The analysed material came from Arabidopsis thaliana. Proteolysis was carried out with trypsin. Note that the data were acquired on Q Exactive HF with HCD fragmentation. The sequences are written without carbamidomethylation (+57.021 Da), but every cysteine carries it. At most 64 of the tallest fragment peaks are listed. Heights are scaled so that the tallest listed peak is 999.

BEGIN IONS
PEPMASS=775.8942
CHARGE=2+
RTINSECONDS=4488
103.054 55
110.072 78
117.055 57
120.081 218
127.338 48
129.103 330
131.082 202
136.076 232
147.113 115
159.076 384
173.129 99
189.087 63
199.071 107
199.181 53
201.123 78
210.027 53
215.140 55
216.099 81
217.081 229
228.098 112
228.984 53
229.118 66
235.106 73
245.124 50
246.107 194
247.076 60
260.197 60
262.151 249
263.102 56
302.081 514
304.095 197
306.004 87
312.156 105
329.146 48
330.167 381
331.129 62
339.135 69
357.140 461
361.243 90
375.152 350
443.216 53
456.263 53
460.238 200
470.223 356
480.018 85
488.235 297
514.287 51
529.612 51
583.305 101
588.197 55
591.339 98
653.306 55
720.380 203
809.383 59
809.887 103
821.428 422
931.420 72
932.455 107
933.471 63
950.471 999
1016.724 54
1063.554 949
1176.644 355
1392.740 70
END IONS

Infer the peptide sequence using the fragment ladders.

For the precursor at m/z 775.8942 in charge state 2+, the neutral mass is 1549.774 Da.

y-ion ladder, read starting at the C-terminus, from H2O plus a proton (19.018):
y1 147.113: +128.095 = K
y2 260.197: +113.084 = L/I
y3 361.243: +101.046 = T
y5 591.339: +230.096 = a gap that may be E + T, or M + V (this step gives no order)
y6 720.380: +129.041 = E
y7 821.428: +101.048 = T
y8 950.471: +129.043 = E
y9 1063.554: +113.083 = L/I
y10 1176.644: +113.090 = L/I
The whole peptide (MH+) lies 374.14 above the last y ion, matching an unresolved gap

Starting from a proton (1.007), the b series reads from the N-terminus:
b2 159.076: +158.069 = a gap that may be A + S, or G + T (this step gives no order)
b3 246.107: +87.031 = S
b4 375.152: +129.045 = E
b5 488.235: +113.083 = L/I

Result: (158.069 Da)SELLETE(230.096 Da)TLK, incomplete where a mass is shown. L is written for L/I.

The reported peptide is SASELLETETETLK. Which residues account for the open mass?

SA weighs 158.069, for the gap of 158.069.
TE weighs 230.090, for the gap of 230.096.
Calculated mass 1549.772 Da; observed 1549.774 Da.

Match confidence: firm
Peak labels:
mz,ion
129.103,y(1)-H2O
131.082,a(2)
147.113,y(1)
159.076,b(2)
189.087,int(SE-CO)
199.071,int(SE-H2O)
215.140,int(TL)
217.081,int(SE)
228.098,b(3)-H2O
246.107,b(3)
260.197,y(2)
312.156,int(SEL-H2O)
330.167,int(SEL)
357.140,b(4)-H2O
361.243,y(3)
375.152,b(4)
460.238,a(5)
470.223,b(5)-H2O
488.235,b(5)
583.305,b(6)-H2O
591.339,y(5)
720.380,y(6)
821.428,y(7)
932.455,y(8)-H2O
950.471,y(8)
1063.554,y(9)
1176.644,y(10)